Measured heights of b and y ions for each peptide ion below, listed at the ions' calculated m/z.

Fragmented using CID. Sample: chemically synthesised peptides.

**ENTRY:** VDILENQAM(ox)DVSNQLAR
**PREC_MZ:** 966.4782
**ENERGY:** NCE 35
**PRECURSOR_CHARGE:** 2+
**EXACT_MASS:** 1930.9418
Ion m/z  Relative  annotation
328.187  6  b3
359.240  10  y3
441.271  4  b4
451.738  2  y8^2
487.299  9  y4
525.256  6  y9^2
560.774  2  y10^2
570.313  9  b5
601.342  20  y5
681.825  6  y12^2
684.356  6  b6
688.374  100  y6
746.346  6  y13^2
787.442  26  y7
802.888  13  y14^2
812.415  17  b7
859.431  11  y15^2
883.452  11  b8
902.469  56  y8
916.944  7  y16^2
1030.487  7  b9
1049.504  24  y9
1120.542  37  y10
1145.514  11  b10
1244.583  36  b11
1248.600  14  y11
1331.615  7  b12
1362.643  32  y12
1445.658  4  b13
1491.686  11  y13
1573.716  9  b14
1604.770  2  y14
1686.800  7  b15
1757.837  10  b16

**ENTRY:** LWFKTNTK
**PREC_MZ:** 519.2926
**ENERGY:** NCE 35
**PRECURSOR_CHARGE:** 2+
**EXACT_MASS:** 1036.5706
Ion m/z  Relative  annotation
248.160  1  y2
300.171  38  b2
362.203  2  y3
369.711  6  y6^2
447.239  5  b3
463.251  51  y4
575.334  2  b4
591.346  17  y5
676.382  1  b5
738.414  100  y6
790.425  1  b6
891.472  3  b7
924.494  3  y7

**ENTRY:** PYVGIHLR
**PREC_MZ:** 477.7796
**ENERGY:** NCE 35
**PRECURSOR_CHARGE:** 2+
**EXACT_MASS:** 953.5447
Ion m/z  Relative  annotation
175.119  5  y1
261.123  52  b2
288.203  8  y2
347.722  12  y6^2
360.192  20  b3
390.724  3  b7^2
417.213  7  b4
425.262  23  y3
429.253  13  y7^2
530.297  8  b5
538.346  9  y4
595.367  69  y5
667.356  7  b6
694.436  100  y6
780.440  8  b7
857.499  11  y7

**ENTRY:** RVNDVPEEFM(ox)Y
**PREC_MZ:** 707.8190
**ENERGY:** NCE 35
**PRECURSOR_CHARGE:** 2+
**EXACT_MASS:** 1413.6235
Ion m/z  Relative  annotation
329.117  14  y2
370.220  6  b3
470.230  2  b8^2
476.185  18  y3
485.247  20  b4
584.315  100  b5
605.228  5  y4
617.282  88  b10^2
681.368  3  b6
810.410  17  b7
831.323  91  y6
930.391  5  y7
939.453  37  b8
1086.521  29  b9
1233.557  5  b10

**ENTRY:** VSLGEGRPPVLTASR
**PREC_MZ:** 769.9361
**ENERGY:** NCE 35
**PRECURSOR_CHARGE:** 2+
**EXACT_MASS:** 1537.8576
Ion m/z  Relative  annotation
333.188  2  y3
357.213  1  b4
372.224  1  y7^2
420.751  4  y8^2
434.236  4  y4
486.256  2  b5
496.780  4  b10^2
527.312  41  y10^2
543.277  1  b6
547.320  5  y5
603.846  2  b12^2
620.344  3  y12^2
639.364  3  b13^2
646.388  2  y6
676.886  8  y13^2
682.880  3  b14^2
699.378  40  b7
720.402  4  y14^2
743.441  7  y7
796.431  2  b8
840.494  100  y8
992.552  6  b10
996.595  1  y9
1105.636  8  b11
1206.684  3  b12
1277.721  5  b13
1364.753  11  b14

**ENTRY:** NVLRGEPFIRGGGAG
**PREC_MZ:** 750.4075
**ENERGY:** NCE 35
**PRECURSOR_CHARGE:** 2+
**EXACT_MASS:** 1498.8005
Ion m/z  Relative  annotation
327.203  4  b3
457.248  10  b8^2
474.242  6  y6
483.304  11  b4
513.790  4  b9^2
540.325  4  b5
587.326  8  y7
591.841  27  b10^2
620.352  4  b11^2
643.852  6  y13^2
648.862  2  b12^2
669.368  58  b6
677.373  7  b13^2
693.386  4  y14^2
712.891  10  b14^2
734.394  2  y8
766.421  1  b7
831.447  100  y9
913.489  12  b8
960.490  5  y10
1017.511  43  y11
1026.573  16  b9

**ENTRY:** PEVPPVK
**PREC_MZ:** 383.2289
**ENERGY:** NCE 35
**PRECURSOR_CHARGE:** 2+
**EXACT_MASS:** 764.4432
Ion m/z  Relative  annotation
147.113  17  y1
227.103  68  b2
246.181  2  y2
326.171  34  b3
343.234  5  y3
423.224  6  b4
440.287  76  y4
520.277  4  b5
539.355  100  y5
619.345  37  b6
668.398  29  y6

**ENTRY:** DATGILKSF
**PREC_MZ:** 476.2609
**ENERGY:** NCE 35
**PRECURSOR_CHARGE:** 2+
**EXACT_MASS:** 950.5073
Ion m/z  Relative  annotation
166.086  30  y1
187.071  8  b2
253.118  25  y2
288.119  10  b3
332.705  2  y6^2
345.140  8  b4
381.213  20  y3
383.229  15  y7^2
393.721  27  b8^2
418.747  10  y8^2
458.225  100  b5
494.297  52  y4
571.309  18  b6
607.381  8  y5
664.403  20  y6
699.404  20  b7
765.451  15  y7
786.436  22  b8

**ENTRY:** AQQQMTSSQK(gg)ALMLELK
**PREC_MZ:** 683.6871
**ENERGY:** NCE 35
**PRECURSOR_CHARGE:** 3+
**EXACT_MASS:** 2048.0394
Ion m/z  Relative  annotation
200.103  7  b2
260.197  13  y2
317.186  1  y5^2
328.162  9  b3
389.239  14  y3
456.220  8  b4
502.324  22  y4
530.315  15  y8^2
587.261  20  b5
594.344  11  y9^2
616.788  21  b10^2
633.364  35  y5
637.860  28  y10^2
652.307  20  b11^2
688.308  2  b6
708.849  5  b12^2
731.900  28  y12^2
746.448  30  y6
774.369  14  b13^2
775.340  9  b7
797.421  44  y13^2
817.485  40  y7
830.911  11  b14^2
861.450  27  y14^2
862.372  30  b8
895.432  14  b15^2
925.479  100  y15^2
951.974  7  b16^2
989.508  1  y16^2
990.431  6  b9
1059.623  6  y8
1361.746  1  y11

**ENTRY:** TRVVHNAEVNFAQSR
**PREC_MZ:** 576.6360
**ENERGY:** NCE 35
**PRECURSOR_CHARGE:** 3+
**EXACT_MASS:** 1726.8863
Ion m/z  Relative  annotation
175.119  1  y1
231.127  1  y4^2
258.156  3  b2
262.151  8  y2
297.180  13  b5^2
304.661  2  y5^2
354.201  54  b6^2
357.224  3  b3
361.683  2  y6^2
390.210  90  y3
411.217  2  y7^2
454.241  100  b8^2
456.293  20  b4
461.247  49  y4
475.738  6  y8^2
503.775  83  b9^2
511.257  2  y9^2
560.797  57  b10^2
568.278  5  y10^2
593.352  36  b5
608.315  42  y5
634.331  39  b11^2
636.808  9  y11^2
669.849  13  b12^2
686.342  2  y12^2
707.395  5  b6
722.358  99  y6
733.879  7  b13^2
735.876  3  y13^2
777.395  3  b14^2
778.432  6  b7
821.426  52  y7
907.474  8  b8
950.469  33  y8
1006.543  4  b9
1021.506  10  y9
1135.549  3  y10

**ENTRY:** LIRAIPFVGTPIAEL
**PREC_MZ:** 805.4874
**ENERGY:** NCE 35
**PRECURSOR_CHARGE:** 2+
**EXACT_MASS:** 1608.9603
Ion m/z  Relative  annotation
332.182  2  y3
383.277  3  b3
454.314  4  b4
484.308  1  b9^2
534.832  1  b10^2
542.318  37  y5
567.398  100  b5
583.358  2  b11^2
639.900  5  b12^2
643.366  4  y6
664.450  4  b6
675.419  10  b13^2
692.403  4  y13^2
700.388  17  y7
739.940  51  b14^2
748.945  21  y14^2
811.519  5  b7
910.587  42  b8
946.524  3  y9
967.609  5  b9
1043.577  85  y10
1068.656  52  b10
1156.661  2  y11
1227.698  3  y12
1278.793  12  b12
1349.830  8  b13
1383.799  1  y13

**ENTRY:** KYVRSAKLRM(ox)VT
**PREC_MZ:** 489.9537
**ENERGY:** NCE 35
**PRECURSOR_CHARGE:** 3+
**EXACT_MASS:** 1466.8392
Ion m/z  Relative  annotation
417.253  3  b7^2
417.747  3  y7^2
522.270  1  y4
588.848  22  y10^2
634.367  1  b5
635.354  5  y5
670.379  100  y11^2
705.404  3  b6